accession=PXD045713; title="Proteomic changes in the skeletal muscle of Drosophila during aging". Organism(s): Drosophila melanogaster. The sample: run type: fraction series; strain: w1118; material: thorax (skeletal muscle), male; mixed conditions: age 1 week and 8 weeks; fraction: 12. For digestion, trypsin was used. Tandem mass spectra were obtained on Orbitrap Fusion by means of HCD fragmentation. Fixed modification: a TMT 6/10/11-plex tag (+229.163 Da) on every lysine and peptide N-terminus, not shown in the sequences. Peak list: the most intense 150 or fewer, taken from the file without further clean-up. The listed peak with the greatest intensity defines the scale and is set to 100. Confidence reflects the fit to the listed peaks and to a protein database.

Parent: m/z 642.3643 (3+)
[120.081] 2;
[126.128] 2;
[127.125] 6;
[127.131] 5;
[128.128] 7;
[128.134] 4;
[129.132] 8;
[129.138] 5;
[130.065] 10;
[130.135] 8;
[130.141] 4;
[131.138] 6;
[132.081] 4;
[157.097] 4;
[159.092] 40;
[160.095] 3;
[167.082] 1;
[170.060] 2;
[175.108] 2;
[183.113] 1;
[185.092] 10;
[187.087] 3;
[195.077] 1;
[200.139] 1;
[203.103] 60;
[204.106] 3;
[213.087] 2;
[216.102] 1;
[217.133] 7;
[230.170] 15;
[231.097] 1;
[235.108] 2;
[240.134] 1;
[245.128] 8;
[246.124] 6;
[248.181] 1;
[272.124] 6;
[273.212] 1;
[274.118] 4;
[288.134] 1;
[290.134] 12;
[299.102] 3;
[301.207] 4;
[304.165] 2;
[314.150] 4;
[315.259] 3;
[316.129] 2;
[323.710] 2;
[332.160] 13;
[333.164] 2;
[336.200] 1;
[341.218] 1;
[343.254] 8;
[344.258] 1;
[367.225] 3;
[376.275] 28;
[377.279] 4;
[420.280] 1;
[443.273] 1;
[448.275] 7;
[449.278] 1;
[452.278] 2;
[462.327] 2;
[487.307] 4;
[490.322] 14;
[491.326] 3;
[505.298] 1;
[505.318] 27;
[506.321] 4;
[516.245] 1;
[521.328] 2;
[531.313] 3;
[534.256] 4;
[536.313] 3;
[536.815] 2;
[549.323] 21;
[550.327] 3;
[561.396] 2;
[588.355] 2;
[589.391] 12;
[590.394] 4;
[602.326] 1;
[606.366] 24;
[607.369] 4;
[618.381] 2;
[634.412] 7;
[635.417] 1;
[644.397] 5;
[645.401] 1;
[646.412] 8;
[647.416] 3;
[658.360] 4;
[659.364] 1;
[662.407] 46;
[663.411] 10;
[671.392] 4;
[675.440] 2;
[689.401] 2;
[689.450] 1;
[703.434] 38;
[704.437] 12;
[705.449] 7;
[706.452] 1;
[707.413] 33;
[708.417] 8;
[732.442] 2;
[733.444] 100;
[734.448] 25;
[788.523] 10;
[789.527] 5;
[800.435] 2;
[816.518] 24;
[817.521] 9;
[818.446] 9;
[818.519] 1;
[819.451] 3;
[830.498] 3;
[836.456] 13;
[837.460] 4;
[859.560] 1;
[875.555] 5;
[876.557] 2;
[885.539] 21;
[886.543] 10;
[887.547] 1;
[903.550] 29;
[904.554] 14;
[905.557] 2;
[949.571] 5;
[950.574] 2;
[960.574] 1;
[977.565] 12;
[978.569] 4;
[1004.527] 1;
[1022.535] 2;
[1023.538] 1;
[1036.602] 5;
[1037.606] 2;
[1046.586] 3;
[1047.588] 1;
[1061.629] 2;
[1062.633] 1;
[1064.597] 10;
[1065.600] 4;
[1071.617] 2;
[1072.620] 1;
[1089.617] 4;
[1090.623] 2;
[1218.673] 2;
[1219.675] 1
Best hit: LFVGGLSWETTEK 99%
Mods: only the fixed ones
Molecular formula: C84[13C]8H143N17[15N]2O25
Error: -0.0 ppm
Organism: Drosophila melanogaster
Observed mass: 1924.071 Da
Stretches of unproven order: none
Fragment annotation:
y1 376.275
y2 505.318
y3 606.366
y4 707.413
y5 836.456
y6 1022.535
b1 343.254
b2 490.322
b3 589.391
b4 646.412
b5 703.434
b6 816.518
b7 903.550
b9 1218.673
y2-H2O 487.307
y3-H2O 588.355
y4-H2O 689.401
y5-H2O 818.446
y6-H2O 1004.527
b7-H2O 885.539
b8-H2O 1071.617
a1 315.259
a2 462.327
a3 561.396
a5 675.440
a6 788.523
a7 875.555
VG internal 157.097
TT-CO internal 175.108
TT-H2O internal 185.092
TT internal 203.103
ET-H2O internal 213.087
ET internal 231.097
SW-CO internal 246.124
SW internal 274.118
WE-CO internal 288.134
FVG internal 304.165
WE internal 316.129
LSWE internal 516.245
Imm-F 120.081
Imm-W 159.092
whole tag 230.170
reporter 126.128
reporter 127.125
reporter 127.131
reporter 128.128
reporter 128.134
reporter 129.132
reporter 129.138
reporter 130.135
reporter 130.141
reporter 131.138
Imm-W iso1 160.095
TT internal iso1 204.106
b1 iso1 344.258
y1 iso1 377.279
b2 iso1 491.326
y2 iso1 506.321
b3 iso1 590.394
y3 iso1 607.369
b4 iso1 647.416
b5 iso1 704.437
y4 iso1 708.417
a6 iso1 789.527
b6 iso1 817.521
b6 iso2 818.519
y5-H2O iso1 819.451
y5 iso1 837.460
a7 iso1 876.557
b7-H2O iso1 886.543
b7-H2O iso2 887.547
b7 iso1 904.554
b7 iso2 905.557
y6 iso1 1023.538
b8-H2O iso1 1072.620
b9 iso1 1219.675